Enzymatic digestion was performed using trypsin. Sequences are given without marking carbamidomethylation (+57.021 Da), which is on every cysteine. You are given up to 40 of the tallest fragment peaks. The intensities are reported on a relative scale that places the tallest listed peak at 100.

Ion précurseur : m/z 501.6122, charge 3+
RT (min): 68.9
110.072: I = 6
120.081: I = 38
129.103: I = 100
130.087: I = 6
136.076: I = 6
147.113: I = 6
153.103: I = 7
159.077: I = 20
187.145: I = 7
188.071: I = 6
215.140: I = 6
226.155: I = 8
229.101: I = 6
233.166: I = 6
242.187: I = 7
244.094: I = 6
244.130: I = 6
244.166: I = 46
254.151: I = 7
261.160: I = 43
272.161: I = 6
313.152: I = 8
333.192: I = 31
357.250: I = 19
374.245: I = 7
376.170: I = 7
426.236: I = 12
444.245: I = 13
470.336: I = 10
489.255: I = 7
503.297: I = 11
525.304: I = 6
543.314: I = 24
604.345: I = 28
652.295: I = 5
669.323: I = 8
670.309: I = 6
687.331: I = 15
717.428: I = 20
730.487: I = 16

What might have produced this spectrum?
1) SAATLNEVITGIKW (99%)

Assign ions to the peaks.
159.08 (b2+) | 254.15 (internal ITG-H2O) | 272.16 (internal ITG) | 313.15 (b4-H2O+) | 333.19 (y2+) | 426.24 (b5-H2O+) | 444.25 (b5+) | 503.30 (y4+) | 604.35 (y5+) | 669.32 (b7-H2O+) | 670.31 (b7-NH3+) | 687.33 (b7+) | 717.43 (y6+)
Probably co-isolated: DKTVVPMFLILPK [z=3] - 147.11 (y1+) | 244.13 (b2+) | 244.17 (y2+) | 357.25 (y3+) | 470.34 (y4+) | 543.31 (b5+) | 730.49 (y6+)